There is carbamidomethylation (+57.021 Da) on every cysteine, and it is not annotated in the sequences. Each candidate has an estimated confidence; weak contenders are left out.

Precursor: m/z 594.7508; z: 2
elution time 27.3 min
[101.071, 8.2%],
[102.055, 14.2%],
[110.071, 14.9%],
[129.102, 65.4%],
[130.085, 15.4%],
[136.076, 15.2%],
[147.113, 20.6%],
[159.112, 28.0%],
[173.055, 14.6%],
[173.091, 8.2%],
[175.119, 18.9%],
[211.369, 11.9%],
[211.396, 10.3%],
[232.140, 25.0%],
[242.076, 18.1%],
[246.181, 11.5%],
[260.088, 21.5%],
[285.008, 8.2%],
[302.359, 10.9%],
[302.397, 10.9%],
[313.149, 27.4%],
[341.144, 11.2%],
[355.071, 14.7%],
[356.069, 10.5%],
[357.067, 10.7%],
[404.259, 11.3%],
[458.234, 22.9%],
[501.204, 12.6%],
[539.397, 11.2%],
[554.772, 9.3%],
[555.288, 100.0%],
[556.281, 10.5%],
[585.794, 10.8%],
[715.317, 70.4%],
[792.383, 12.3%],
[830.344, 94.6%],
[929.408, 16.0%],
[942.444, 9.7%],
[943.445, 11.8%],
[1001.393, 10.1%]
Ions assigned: y1 +R = 175.119; y2 +G = 232.140; y4 +PE = 458.234; y5 +P = 555.288; y6 +C = 715.317; y7 +D = 830.344; y8 +V = 929.408; b2 +GD = 173.055; b3 +S = 260.088; b3-H2O = 242.076; b4-H2O = 341.144; imm E = 102.055
Peptide: GDSVDCPPEGR
P(correct): 99%
Calculated monoisotopic mass: 1187.4877 Da
Mass error: -0.5 ppm
Backbone bonds with an ion: 8 of 10
Neutral mass: 1187.487 Da
Order not fixed by the main ion series: G1-D2, P8-E9

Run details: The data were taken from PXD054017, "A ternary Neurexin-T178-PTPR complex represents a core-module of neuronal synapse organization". The study's record names Mus musculus and Rattus norvegicus. Sample conditions: material: brain membrane fraction; treatment: none (input membranes); method: Q Exactive HF-X, HCD top25. Protein digestion was performed with trypsin. Fragmentation mode: HCD.